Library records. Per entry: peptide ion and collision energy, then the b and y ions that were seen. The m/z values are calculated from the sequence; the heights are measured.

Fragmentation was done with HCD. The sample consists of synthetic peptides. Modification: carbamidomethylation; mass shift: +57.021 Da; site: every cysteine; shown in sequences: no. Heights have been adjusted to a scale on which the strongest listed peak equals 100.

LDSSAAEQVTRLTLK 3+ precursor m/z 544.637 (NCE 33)
147.113 ... 20 = y1+
229.118 ... 44 = b2+
260.197 ... 13 = y2+
316.150 ... 4 = b3+
361.245 ... 7 = y3+
403.182 ... 1 = b4+
415.777 ... 1 = y7++
474.219 ... 1 = b5+
474.329 ... 4 = y4+
479.806 ... 6 = y8++
544.327 ... 22 = y9++
579.846 ... 30 = y10++
615.364 ... 34 = y11++
630.430 ... 5 = y5+
658.880 ... 27 = y12++
686.857 ... 1 = b13++
702.396 ... 100 = y13++
731.477 ... 17 = y6+
743.399 ... 1 = b14++
759.910 ... 69 = y14++
830.546 ... 13 = y7+
958.604 ... 15 = y8+
1087.647 ... 12 = y9+
1158.684 ... 7 = y10+
1229.721 ... 3 = y11+
1372.707 ... 3 = b13+

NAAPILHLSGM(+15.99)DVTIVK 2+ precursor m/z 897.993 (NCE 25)
147.113 ... 8 = y1+
186.087 ... 16 = b2+
246.181 ... 14 = y2+
257.124 ... 20 = b3+
354.177 ... 5 = b4+
359.265 ... 5 = y3+
460.313 ... 8 = y4+
467.261 ... 7 = b5+
559.381 ... 11 = y5+
580.345 ... 11 = b6+
608.324 ... 7 = y11++
618.806 ... 2 = b12++
664.866 ... 5 = y12++
668.340 ... 4 = b13++
674.408 ... 2 = y6+
717.404 ... 13 = b7+
718.864 ... 15 = b14++
769.934 ... 100 = y14++
775.406 ... 4 = b15++
805.453 ... 29 = y15++
821.444 ... 1 = y7+
824.940 ... 8 = b16++
830.488 ... 19 = b8+
840.971 ... 4 = y16++
878.465 ... 9 = y8+
917.520 ... 7 = b9+
965.497 ... 25 = y9+
1078.581 ... 15 = y10+
1121.577 ... 1 = b11+
1215.640 ... 32 = y11+
1236.604 ... 7 = b12+
1328.724 ... 12 = y12+
1335.673 ... 6 = b13+
1436.720 ... 3 = b14+
1441.808 ... 1 = y13+
1538.861 ... 21 = y14+
1549.804 ... 8 = b15+
1648.873 ... 5 = b16+

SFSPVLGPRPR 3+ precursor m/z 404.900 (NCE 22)
175.119 ... 1 = y1+
235.108 ... 14 = b2+
263.166 ... 1 = y4++
272.172 ... 1 = y2+
291.677 ... 1 = y5++
322.140 ... 3 = b3+
348.219 ... 1 = y6++
397.753 ... 2 = y7++
446.280 ... 34 = y8++
489.796 ... 100 = y9++
525.326 ... 1 = y4+
563.330 ... 3 = y10++
582.347 ... 1 = y5+
695.431 ... 1 = y6+
794.500 ... 1 = y7+

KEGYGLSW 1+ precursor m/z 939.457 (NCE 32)
205.097 ... 16 = y1+
258.145 ... 34 = b2+
292.129 ... 54 = y2+
315.166 ... 19 = b3+
405.213 ... 8 = y3+
462.235 ... 6 = y4+
478.230 ... 53 = b4+
535.251 ... 22 = b5+
625.298 ... 6 = y5+
648.335 ... 100 = b6+
682.320 ... 16 = y6+
735.367 ... 65 = b7+
811.362 ... 7 = y7+

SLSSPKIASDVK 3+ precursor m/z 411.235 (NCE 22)
147.113 ... 3 = y1+
201.123 ... 16 = b2+
224.624 ... 1 = y4++
246.181 ... 19 = y2+
260.142 ... 1 = y5++
288.155 ... 1 = b3+
300.671 ... 1 = b6++
316.684 ... 1 = y6++
357.213 ... 1 = b7++
361.208 ... 1 = y3+
375.187 ... 1 = b4+
380.732 ... 1 = y7++
392.732 ... 1 = b8++
429.258 ... 15 = y8++
448.240 ... 2 = y4+
472.774 ... 5 = y9++
493.761 ... 1 = b10++
516.290 ... 100 = y10++
519.277 ... 4 = y5+
543.295 ... 1 = b11++
572.832 ... 7 = y11++
600.335 ... 1 = b6+
632.361 ... 2 = y6+
713.419 ... 1 = b7+
760.456 ... 1 = y7+
784.456 ... 1 = b8+
857.509 ... 1 = y8+
986.515 ... 1 = b10+

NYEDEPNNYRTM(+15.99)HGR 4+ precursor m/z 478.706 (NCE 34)
175.119 ... 31 = y1+
232.140 ... 11 = y2+
278.114 ... 20 = b2+
369.199 ... 9 = y3+
387.195 ... 18 = y6++
407.156 ... 11 = b3+
421.200 ... 55 = y10+++
468.727 ... 24 = y7++
516.235 ... 10 = y4+
522.183 ... 6 = b4+
525.749 ... 41 = y8++
582.770 ... 47 = y9++
617.282 ... 10 = y5+
631.296 ... 100 = y10++
695.818 ... 14 = y11++
753.331 ... 6 = y12++